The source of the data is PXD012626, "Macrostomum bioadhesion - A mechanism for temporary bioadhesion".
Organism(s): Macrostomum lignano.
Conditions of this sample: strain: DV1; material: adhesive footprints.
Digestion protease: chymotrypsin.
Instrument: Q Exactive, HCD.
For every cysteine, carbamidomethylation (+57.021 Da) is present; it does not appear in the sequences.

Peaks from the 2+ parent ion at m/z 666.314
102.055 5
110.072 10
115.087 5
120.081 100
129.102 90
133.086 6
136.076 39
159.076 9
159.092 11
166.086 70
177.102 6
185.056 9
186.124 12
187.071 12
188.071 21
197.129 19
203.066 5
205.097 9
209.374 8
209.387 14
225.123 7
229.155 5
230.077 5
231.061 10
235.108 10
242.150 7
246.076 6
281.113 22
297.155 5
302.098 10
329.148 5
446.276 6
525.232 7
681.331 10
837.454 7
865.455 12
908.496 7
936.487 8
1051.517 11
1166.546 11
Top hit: [-17.0265]-QIDNARLAADDF (prob. 99%)
Modified residues: cyclisation to pyroglutamate on the N-terminus; Formula: C57H86N16O21; Monoisotopic mass: 1330.6153 Da; Explained intensity: 54%; Measured neutral mass: 1330.613 Da; Residues whose order the peaks leave open: Q1-I2, D3-A5, L7-A8
Peak assignments: {"y1": 166.086, "y2": 281.113, "b2": 225.123, "b5": 525.232, "b6": 681.331, "b8": 865.455, "b9": 936.487, "b10": 1051.517, "b11": 1166.546, "a2": 197.129, "a8": 837.454, "a9": 908.496, "internal AD-CO": 159.076, "internal AD": 187.071, "internal DD-CO": 203.066, "internal DN": 230.077, "internal DD": 231.061, "internal ADD": 302.098, "Imm-F": 120.081}